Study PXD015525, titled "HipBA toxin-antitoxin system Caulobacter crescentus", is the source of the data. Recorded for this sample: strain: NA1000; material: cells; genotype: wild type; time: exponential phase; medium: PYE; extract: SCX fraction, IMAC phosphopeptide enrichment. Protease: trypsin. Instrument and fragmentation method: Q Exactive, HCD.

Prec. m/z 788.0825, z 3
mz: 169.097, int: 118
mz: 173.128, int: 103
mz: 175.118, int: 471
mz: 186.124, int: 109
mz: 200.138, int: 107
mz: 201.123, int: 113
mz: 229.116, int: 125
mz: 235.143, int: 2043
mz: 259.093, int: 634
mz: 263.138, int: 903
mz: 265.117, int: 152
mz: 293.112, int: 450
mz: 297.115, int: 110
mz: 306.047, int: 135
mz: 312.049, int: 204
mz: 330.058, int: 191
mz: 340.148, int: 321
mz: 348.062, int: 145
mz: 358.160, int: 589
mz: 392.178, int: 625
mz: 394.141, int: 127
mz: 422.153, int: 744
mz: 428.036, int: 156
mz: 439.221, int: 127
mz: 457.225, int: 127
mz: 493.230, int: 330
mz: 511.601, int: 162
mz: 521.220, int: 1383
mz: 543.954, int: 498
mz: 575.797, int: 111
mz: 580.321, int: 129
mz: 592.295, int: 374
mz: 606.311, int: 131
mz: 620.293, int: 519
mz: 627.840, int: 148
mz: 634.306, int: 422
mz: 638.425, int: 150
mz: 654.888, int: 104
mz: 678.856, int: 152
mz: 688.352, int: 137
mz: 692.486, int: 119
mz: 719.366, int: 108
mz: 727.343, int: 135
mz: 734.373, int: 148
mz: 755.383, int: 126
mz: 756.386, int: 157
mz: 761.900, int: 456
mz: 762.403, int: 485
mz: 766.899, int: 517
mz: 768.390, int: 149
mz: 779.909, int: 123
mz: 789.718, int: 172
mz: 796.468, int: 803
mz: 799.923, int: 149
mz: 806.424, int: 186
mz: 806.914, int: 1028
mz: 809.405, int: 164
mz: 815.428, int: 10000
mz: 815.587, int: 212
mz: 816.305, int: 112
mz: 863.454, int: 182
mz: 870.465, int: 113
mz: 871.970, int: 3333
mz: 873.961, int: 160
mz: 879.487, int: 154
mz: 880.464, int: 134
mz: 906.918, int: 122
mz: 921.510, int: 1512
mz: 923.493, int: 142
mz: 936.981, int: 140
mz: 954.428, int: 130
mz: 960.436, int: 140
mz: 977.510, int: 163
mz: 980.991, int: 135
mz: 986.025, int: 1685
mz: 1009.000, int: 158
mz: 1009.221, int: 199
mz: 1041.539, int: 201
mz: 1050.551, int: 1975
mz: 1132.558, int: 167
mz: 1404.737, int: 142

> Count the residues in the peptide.
Residue count: 20.

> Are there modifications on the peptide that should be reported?
Nope.

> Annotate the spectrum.
- y1, 175.118
- EV-CO internal, 201.123
- EV internal, 229.116
- a2, 235.143
- EE internal, 259.093
- b2, 263.138
- YE-CO internal, 265.117
- YE internal, 293.112
- EEV-H2O internal, 340.148
- EEV internal, 358.160
- b3, 392.178
- YEE internal, 422.153
- a4, 493.230
- b4, 521.220
- y10²⁺, 580.321
- a5, 592.295
- y5, 606.311
- b5, 620.293
- y6, 734.373
- b13-H2O²⁺, 756.386
- y13²⁺, 766.899
- b14-NH3²⁺, 806.424
- y14-NH3²⁺, 806.914
- y14²⁺, 815.428
- y15-NH3²⁺, 863.454
- b15-NH3²⁺, 870.465
- y15²⁺, 871.970
- y16²⁺, 921.510
- y17-NH3²⁺, 977.510
- y17²⁺, 986.025
- y18-H2O²⁺, 1041.539
- y18²⁺, 1050.551

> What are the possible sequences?
VYEEVLPPFEIGRVQTQMAR
How sure: almost certain

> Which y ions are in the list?
y1, y5, y6, y10, y13, y14, y15, y16, y17 and y18.

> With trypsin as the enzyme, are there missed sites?
The enzyme failed to cut after R13, giving a count of 1.